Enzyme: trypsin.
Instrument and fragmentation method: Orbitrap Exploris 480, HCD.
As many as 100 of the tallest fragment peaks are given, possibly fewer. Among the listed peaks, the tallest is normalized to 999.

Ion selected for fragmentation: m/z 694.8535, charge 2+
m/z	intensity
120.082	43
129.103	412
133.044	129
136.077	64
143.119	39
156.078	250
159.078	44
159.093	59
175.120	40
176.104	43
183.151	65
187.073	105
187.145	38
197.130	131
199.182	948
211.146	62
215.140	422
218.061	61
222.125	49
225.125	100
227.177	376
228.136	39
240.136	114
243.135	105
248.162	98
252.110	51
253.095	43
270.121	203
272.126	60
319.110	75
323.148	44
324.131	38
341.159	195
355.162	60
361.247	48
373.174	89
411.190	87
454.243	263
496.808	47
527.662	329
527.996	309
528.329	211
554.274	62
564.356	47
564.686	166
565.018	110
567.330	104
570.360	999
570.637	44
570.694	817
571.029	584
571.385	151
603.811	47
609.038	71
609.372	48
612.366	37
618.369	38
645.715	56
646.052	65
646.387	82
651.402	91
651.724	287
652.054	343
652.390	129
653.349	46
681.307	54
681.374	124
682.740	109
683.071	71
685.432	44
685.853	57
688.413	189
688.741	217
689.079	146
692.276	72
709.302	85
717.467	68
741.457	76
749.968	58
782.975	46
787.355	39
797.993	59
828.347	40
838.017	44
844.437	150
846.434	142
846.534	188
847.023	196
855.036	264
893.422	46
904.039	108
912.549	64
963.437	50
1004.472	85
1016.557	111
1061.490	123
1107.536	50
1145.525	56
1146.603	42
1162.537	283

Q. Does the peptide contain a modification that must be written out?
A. Yes; carbamidomethylation on C5.

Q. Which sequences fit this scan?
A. LITGC[+57.0215]YNILANH
P(correct): 99%

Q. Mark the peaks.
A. 133.044 is Imm-C(cam); 136.077 is Imm-Y; 156.078 is y1; 199.182 is a2; 227.177 is b2; 252.110 is y2-H2O; 253.095 is y2-NH3; 270.121 is y2; 319.110 is internal-TGC[+57.0215]; 323.148 is y3-H2O; 324.131 is y3-NH3; 341.159 is y3; 454.243 is y4; 567.330 is y5; 681.374 is y6; 685.853 is prec-H2O 2+; 844.437 is y7; 1004.472 is y8; 1061.490 is y9; 1162.537 is y10

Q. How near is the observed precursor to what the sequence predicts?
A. m/z calculated: 694.8532. Resulting error: +0.5 ppm.

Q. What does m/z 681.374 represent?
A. m/z 681.374, ion y6, the last 6 residues (NILANH), charge 1+.